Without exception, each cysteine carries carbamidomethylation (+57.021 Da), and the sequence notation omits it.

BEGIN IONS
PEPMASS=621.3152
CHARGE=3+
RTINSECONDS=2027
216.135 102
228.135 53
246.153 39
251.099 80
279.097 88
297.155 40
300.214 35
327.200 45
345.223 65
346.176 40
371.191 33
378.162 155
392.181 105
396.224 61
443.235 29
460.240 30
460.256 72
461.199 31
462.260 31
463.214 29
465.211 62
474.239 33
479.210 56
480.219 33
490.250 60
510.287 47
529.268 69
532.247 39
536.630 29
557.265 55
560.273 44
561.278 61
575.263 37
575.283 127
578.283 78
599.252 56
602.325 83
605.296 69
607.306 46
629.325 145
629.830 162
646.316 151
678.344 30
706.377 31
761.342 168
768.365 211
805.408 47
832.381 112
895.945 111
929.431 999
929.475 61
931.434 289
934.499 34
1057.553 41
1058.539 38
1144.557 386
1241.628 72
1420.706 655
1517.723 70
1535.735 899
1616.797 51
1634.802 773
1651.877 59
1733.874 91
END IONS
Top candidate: AGVVDYLSKPADADDVAR (confident, 99%)
Theoretical neutral mass: 1860.9218 Da | Mass error: +1.1 ppm | Matched intensity: 76% | Bonds covered: 16 of 17 | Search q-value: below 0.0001 | Protein's organism: Caulobacter vibrioides | Precursor neutral mass: 1860.924 Da
Peak assignments:
216.135 internal-SK
228.135 b_3
246.153 y_2
279.097 internal-DY
327.200 b_4
345.223 y_3
371.191 internal-GVVD
392.181 internal-DYL
460.256 y_4
479.210 internal-DYLS
529.268 y_10²⁺
557.265 y_5-H2O
575.283 y_5
605.296 b_6
629.325 y_12²⁺
629.830 y_12²⁺ 13C
646.316 y_6
761.342 y_7
768.365 y_14²⁺
805.408 b_8
832.381 y_8
895.945 y_17²⁺
929.431 y_9
1144.557 y_11
1420.706 y_13
1517.723 b_15
1535.735 y_14
1616.797 b_16
1634.802 y_15
1733.874 y_16

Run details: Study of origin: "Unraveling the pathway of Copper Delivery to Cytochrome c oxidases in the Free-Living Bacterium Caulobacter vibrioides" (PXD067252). Sample origin: Caulobacter vibrioides NA1000. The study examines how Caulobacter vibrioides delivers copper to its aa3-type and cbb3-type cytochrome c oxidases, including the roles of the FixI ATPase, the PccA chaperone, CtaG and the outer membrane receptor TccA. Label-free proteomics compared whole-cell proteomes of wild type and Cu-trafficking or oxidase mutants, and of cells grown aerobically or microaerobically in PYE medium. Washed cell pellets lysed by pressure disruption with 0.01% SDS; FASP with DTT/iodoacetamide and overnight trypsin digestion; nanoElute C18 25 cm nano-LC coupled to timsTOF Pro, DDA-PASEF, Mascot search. Conditions of this sample: strain: NA1000; material: whole cells. Digestion of the proteins employed trypsin. Acquisition was done on timsTOF Pro.